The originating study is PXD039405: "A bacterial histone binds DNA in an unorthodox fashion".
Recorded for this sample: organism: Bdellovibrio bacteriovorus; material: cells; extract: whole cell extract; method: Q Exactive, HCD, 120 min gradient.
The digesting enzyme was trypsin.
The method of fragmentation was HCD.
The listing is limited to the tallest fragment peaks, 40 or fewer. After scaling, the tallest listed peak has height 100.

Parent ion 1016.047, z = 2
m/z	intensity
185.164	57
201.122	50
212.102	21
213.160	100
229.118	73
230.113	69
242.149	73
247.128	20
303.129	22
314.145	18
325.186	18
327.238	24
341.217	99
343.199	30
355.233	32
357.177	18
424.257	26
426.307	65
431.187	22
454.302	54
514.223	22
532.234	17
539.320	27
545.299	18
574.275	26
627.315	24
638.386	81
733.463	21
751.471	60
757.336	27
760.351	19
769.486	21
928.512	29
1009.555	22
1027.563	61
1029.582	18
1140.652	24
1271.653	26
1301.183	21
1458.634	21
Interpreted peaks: 247.13 y(2) +DI | 213.16 b(2) +VL | 341.22 b(4) +AG | 454.30 b(5) +I | 769.49 b(8) +TTI | 1027.56 b(10) +EE | 1140.65 b(11) +L | 229.12 y(2)-H2O | 638.39 b(7)-H2O | 751.47 b(8)-H2O | 1009.56 b(10)-H2O | 185.16 a(2) | 426.31 a(5) | 212.10 internal TQ-H2O | 230.11 internal TQ | 242.15 internal QL | 303.13 internal TSN | 325.19 internal TQL-H2O | 343.20 internal TQL | 355.23 internal LAGI | 357.18 internal QLD | 431.19 internal SNTQ
Shortlist:
* VLAGITTIEELTSNTQLDI (90%)
Calculated monoisotopic mass: 2030.0783 Da
Cleavages seen: 7 of 18
Neutral mass: 2030.079 Da
Order not shown by the fragments: V1-L2, A3-G4, T6-I8, T12-L17, D18-I19